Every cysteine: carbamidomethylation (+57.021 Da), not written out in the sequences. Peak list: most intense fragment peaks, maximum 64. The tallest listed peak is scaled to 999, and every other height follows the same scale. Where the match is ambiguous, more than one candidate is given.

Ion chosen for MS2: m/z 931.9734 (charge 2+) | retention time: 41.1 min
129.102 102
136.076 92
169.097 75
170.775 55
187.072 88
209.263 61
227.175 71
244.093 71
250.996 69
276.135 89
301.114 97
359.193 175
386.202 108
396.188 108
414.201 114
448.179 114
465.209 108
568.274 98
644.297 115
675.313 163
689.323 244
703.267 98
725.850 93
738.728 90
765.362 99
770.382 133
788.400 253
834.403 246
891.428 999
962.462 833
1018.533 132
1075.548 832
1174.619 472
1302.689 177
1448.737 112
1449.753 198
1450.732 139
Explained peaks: 834.40: y7; 891.43: y8 +G; 962.46: y9 +A; 1075.55: y10 +I; 1174.62: y11 +V; 1302.69: y12 +Q; 1449.75: y13 +F; 414.20: b5; 689.32: b7 +FQ; 788.40: b8 +V; 129.10: y1-H2O; 359.19: y3-H2O; 396.19: b5-H2O; 770.38: b8-H2O; 386.20: a5; 187.07: int. GE; 244.09: int. GGE; 276.14: int. FQ; 301.11: int. GGGE
Peptide candidates:
1. IGGGEFQVIAGPCSIETK - strong
Chemical formula: C81H131N21O27S; Theoretical neutral mass: 1861.9244 Da; Precursor mass error: +4.2 ppm; Intensity explained: 75%; Bonds covered: 7 of 17; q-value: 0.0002

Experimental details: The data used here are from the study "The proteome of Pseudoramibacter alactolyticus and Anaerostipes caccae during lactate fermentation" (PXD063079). The study's record names Anaerostipes caccae and Pseudoramibacter alactolyticus. Conditions of this sample: material: cells; time: mid-exponential phase. Enzyme used for proteolysis: trypsin. Peptides were fragmented with HCD and the spectra were recorded on Q Exactive.